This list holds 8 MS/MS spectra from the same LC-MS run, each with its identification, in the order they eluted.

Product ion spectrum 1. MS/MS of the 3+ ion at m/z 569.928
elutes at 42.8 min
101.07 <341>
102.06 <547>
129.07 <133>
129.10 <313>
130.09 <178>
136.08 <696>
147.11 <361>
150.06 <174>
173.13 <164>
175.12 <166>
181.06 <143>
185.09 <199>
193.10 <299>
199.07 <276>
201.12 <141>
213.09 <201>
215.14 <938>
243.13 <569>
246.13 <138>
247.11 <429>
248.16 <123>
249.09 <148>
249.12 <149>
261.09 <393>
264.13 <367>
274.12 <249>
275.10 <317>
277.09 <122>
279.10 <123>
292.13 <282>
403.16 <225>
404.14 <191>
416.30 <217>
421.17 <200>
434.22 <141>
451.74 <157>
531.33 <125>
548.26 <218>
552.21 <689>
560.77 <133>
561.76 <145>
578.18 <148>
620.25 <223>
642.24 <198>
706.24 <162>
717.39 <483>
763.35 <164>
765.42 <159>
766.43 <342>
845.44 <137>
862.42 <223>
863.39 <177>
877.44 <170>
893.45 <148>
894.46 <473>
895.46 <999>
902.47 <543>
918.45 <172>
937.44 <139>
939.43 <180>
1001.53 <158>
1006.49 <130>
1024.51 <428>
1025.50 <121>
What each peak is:
- y1, 147.11
- y3, 416.30
- y4, 531.33
- y6, 717.39
- y7, 845.44
- y8, 902.47
- y8²⁺, 451.74
- b2, 277.09
- b5, 578.18
- b6, 706.24
- y1-H2O, 129.10
- y1-NH3, 130.09
- b2-CH4SO, 213.09
- b6-CH4SO, 642.24
- a2, 249.09
- precursor-CH4SO³⁺, 548.26
- Imm-Q, 101.07
- Imm-E, 102.06
Peptide: M(ox)EDDAQVGQGEDLRK at M+1
Chance of being right: 99%
Mods: oxidation on M1

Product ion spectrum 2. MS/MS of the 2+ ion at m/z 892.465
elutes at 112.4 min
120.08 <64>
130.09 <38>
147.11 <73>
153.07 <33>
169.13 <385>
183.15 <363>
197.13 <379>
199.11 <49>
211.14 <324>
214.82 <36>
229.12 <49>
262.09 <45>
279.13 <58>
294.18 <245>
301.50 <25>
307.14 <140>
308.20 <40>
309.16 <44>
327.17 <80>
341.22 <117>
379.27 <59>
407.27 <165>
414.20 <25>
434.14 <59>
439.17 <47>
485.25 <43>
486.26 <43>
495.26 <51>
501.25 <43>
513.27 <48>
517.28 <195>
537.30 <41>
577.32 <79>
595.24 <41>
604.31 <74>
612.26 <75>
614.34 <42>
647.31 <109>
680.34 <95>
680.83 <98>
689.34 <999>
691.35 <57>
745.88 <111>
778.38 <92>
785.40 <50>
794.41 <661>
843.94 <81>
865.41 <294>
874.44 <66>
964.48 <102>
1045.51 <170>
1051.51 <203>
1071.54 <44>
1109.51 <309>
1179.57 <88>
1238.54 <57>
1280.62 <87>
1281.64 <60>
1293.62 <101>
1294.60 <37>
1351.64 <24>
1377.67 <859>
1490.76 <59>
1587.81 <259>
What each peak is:
- y1, 147.11
- y2, 307.14
- y4, 517.28
- y5, 604.31
- y6, 691.35
- y7, 778.38
- y8, 865.41
- y9, 964.48
- y10, 1051.51
- y11, 1179.57
- y12, 1280.62
- y13, 1377.67
- y13²⁺, 689.34
- y14, 1490.76
- y14²⁺, 745.88
- y15, 1587.81
- y15²⁺, 794.41
- y16²⁺, 843.94
- b2, 197.13
- b3, 294.18
- b4, 407.27
- y1-NH3, 130.09
- y13-H2O²⁺, 680.34
- y13-NH3²⁺, 680.83
- y15-H2O²⁺, 785.40
- a2, 169.13
- a4, 379.27
- internal-PL-CO, 183.15
- internal-PT, 199.11
- internal-PL, 211.14
- internal-PLP, 308.20
- internal-PTQ-H2O, 309.16
- internal-PTQ, 327.17
- internal-PTQS, 414.20
- internal-PTQSV, 513.27
- internal-PLPTQ, 537.30
Peptide: PVPLPTQSVSSSSPLC(cam)K
Chance of being right: 99%
Mods: carbamidomethylation on C16 | Protein match: Zinc finger CCCH domain-containing protein 14 (ZC3H14, Q5F3Z9) | Protein positions: 661-677 | Protein's organism: Gallus gallus

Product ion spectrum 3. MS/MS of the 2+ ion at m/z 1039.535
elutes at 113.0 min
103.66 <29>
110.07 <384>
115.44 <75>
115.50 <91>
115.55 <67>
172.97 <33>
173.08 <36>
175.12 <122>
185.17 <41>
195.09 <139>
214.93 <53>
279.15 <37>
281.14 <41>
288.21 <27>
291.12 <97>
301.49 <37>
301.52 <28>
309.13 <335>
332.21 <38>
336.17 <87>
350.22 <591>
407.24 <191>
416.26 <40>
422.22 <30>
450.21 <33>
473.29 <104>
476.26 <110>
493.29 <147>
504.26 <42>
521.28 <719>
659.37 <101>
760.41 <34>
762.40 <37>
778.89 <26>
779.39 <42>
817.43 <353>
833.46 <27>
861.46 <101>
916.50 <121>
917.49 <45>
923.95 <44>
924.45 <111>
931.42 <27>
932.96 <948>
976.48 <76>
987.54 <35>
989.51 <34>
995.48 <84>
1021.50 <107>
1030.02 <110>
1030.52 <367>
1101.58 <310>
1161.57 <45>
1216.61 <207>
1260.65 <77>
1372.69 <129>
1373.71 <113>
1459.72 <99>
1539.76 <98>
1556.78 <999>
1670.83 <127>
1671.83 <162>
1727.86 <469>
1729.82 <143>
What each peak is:
- y1, 175.12
- y2, 288.21
- y4, 416.26
- y5, 473.29
- y6, 659.37
- y7, 760.41
- y8, 817.43
- y9, 916.50
- y10, 987.54
- y11, 1101.58
- y12, 1216.61
- y14, 1372.69
- y15, 1459.72
- y16, 1556.78
- y16²⁺, 778.89
- y17, 1670.83
- y18, 1727.86
- y19²⁺, 932.96
- y20²⁺, 989.51
- b3, 350.22
- b4, 407.24
- b5, 521.28
- b8, 762.40
- b9, 861.46
- b10, 976.48
- b12, 1161.57
- b13, 1260.65
- y16-NH3, 1539.76
- y19-H2O²⁺, 923.95
- y19-NH3²⁺, 924.45
- b3-H2O, 332.21
- b5-NH3, 504.26
- a2, 185.17
- a5, 493.29
- precursor-H2O²⁺, 1030.02
- precursor-NH3²⁺, 1030.52
- internal-HG, 195.09
- internal-HGN, 309.13
- internal-IHGN, 422.22
- Imm-H, 110.07
- y16²⁺ iso1, 779.39
- y17 iso1, 1671.83
Peptide: VIHGNPSGVDNAVGTWGGALR at M+1
Chance of being right: 99%
Mods: none | Protein match: Mevalonate kinase (MVK, A0A8V0ZEQ7) | Protein positions: 206-226 | Protein's organism: Gallus gallus

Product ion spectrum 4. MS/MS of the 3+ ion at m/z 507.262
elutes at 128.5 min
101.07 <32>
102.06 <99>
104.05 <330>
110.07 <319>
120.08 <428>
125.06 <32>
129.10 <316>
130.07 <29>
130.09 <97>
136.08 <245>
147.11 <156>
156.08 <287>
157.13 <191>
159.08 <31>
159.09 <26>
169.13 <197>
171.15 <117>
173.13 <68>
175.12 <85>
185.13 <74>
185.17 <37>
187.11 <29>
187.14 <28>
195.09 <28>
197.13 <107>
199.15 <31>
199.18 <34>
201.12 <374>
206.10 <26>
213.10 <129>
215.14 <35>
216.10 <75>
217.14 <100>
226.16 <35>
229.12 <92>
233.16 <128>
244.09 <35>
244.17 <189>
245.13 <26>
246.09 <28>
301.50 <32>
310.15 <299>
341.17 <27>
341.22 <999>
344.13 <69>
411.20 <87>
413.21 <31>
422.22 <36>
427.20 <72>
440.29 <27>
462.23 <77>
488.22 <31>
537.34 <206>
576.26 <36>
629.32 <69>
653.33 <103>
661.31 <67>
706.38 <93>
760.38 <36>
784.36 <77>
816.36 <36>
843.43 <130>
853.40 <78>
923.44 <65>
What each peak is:
- y1, 147.11
- y2, 244.17
- y3, 341.22
- y4, 440.29
- y5, 537.34
- b2, 245.13
- b4, 488.22
- y1-H2O, 129.10
- y1-NH3, 130.09
- y2-H2O, 226.16
- a2, 217.14
- Imm-E, 102.06
- Imm-M, 104.05
- Imm-F, 120.08
Peptide: LMNEFTNMPVPPK at M+2
Chance of being right: 85%
Competing matches: something unlisted 15%
Mods: none

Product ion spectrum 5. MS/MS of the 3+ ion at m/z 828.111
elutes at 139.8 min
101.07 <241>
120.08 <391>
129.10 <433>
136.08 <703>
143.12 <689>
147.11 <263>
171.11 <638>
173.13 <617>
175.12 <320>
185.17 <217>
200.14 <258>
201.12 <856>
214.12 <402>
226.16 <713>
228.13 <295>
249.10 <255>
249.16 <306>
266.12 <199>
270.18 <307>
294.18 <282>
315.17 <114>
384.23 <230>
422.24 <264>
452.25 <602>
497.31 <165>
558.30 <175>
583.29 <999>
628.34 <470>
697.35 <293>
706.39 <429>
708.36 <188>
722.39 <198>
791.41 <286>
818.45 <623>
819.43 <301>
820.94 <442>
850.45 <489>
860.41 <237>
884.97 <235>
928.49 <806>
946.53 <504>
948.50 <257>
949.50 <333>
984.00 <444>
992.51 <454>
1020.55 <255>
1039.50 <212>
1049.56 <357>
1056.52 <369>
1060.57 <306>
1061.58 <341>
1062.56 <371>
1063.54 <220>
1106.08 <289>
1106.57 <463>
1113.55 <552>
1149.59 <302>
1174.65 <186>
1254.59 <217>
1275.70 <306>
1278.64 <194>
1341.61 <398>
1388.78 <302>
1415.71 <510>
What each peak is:
- y1, 147.11
- y2, 294.18
- y3, 422.24
- y8, 946.53
- y9, 1060.57
- y12, 1415.71
- y12²⁺, 708.36
- y14²⁺, 820.94
- y16²⁺, 884.97
- y17²⁺, 928.49
- y18²⁺, 992.51
- y20²⁺, 1106.08
- b2, 171.11
- b3, 270.18
- b4, 384.23
- b5, 497.31
- y1-H2O, 129.10
- y18-NH3²⁺, 984.00
- a2, 143.12
- Imm-Q, 101.07
- Imm-F, 120.08
- y9 iso1, 1061.58
Peptide: GIVNLQSGAPKPEENPSLNIQFK at M+2
Chance of being right: 95%
Mods: none

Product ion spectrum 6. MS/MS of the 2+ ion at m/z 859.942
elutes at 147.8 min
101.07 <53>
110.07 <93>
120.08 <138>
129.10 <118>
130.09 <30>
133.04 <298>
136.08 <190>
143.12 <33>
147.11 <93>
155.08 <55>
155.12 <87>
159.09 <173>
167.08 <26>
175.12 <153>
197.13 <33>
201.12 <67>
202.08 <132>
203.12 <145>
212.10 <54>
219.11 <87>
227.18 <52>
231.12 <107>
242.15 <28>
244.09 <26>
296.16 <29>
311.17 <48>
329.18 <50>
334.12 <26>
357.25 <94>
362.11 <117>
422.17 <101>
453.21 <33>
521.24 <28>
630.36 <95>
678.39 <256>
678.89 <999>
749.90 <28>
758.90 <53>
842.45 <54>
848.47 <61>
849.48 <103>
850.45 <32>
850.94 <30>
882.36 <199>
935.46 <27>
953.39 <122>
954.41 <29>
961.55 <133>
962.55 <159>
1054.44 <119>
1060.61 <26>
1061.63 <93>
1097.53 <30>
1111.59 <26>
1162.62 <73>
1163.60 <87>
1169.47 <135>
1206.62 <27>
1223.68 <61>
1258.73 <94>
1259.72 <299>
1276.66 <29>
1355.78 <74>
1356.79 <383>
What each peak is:
- y1, 175.12
- y7, 848.47
- y8, 961.55
- y9, 1060.61
- y11, 1258.73
- y12, 1355.78
- y12²⁺, 678.39
- b2, 202.08
- b3, 362.11
- y13-NH3²⁺, 749.90
- a3, 334.12
- Imm-F, 120.08
- Imm-C(cam), 133.04
- y12²⁺ iso1, 678.89
- y7 iso1, 849.48
- y8 iso1, 962.55
Peptide: SNC(cam)PPTVINGIFIER at M+2
Chance of being right: 99%
Mods: carbamidomethylation on C3 | Protein match: Tyrosine-protein kinase receptor (INSR, A0A8V1AFM7) | Protein positions: 186-200 | Protein's organism: Gallus gallus

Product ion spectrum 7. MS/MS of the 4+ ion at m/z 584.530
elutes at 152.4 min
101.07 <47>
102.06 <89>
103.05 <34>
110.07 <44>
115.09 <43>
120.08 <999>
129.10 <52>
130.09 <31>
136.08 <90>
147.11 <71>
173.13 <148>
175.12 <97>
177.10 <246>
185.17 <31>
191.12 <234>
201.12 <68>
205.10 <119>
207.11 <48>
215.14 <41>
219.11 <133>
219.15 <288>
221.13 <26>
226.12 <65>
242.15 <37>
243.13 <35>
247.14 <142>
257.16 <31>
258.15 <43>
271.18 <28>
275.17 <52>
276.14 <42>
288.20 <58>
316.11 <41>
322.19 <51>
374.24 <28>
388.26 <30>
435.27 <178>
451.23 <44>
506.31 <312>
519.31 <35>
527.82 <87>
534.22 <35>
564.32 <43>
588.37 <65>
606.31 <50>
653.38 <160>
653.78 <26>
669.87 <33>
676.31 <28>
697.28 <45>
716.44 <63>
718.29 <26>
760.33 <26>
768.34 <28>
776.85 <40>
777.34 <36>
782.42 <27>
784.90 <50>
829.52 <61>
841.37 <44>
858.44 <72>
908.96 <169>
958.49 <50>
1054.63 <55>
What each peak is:
- y1, 175.12
- y2, 288.20
- y3, 435.27
- y4, 506.31
- y5, 653.38
- y6, 782.42
- b2, 247.14
- b12²⁺, 676.31
- b14²⁺, 776.85
- b15²⁺, 841.37
- y2-NH3, 271.18
- b14-NH3²⁺, 768.34
- a2, 219.15
- internal-FA-CO, 191.12
- internal-LE-CO, 215.14
- internal-FA, 219.11
- internal-LE, 243.13
- Imm-E, 102.06
- Imm-H, 110.07
- Imm-F, 120.08
Peptide: FVLEDGAHHMVDSNEFAFIR at M+1
Chance of being right: 90%
Mods: none | Protein match: Elongation factor G, mitochondrial (GFM1, F1P0J0) | Protein positions: 596-615 | Protein's organism: Gallus gallus

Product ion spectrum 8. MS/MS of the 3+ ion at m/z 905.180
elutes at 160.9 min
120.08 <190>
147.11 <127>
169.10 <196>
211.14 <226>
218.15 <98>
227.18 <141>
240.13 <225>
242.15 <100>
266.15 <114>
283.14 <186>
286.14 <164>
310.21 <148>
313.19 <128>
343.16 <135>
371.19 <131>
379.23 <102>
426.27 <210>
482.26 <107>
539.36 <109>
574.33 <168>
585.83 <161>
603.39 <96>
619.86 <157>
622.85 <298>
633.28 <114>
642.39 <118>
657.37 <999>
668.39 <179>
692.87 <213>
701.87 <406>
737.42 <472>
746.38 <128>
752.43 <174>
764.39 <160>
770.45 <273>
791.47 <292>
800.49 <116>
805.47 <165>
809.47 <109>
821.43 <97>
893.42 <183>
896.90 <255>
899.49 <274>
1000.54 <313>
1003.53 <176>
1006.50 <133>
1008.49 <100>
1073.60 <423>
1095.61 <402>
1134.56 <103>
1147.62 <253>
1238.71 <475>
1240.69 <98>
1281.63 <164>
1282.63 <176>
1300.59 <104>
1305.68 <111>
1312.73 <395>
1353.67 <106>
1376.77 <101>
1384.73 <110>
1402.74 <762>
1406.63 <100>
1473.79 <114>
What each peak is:
- y1, 147.11
- y6, 642.39
- y9, 899.49
- y11, 1095.61
- y14, 1376.77
- y15²⁺, 737.42
- y24³⁺, 809.47
- b3, 286.14
- b7, 805.47
- b12, 1238.71
- b12²⁺, 619.86
- b13²⁺, 668.39
- b15²⁺, 752.43
- y6-NH3²⁺, 313.19
- internal-PAA, 240.13
- internal-PPA, 266.15
- internal-LPV, 310.21
- internal-PPAL, 379.23
Peptide: DAVLHLRPPPAAPPALPVDAAPEVAVK at M+2
Chance of being right: 90%
Mods: none

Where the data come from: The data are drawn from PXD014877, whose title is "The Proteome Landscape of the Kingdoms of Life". Experimental condition: organism: Gallus gallus; fraction: high-pH fraction 7. Proteins were cut into peptides with trypsin. Acquisition: HCD on Q Exactive.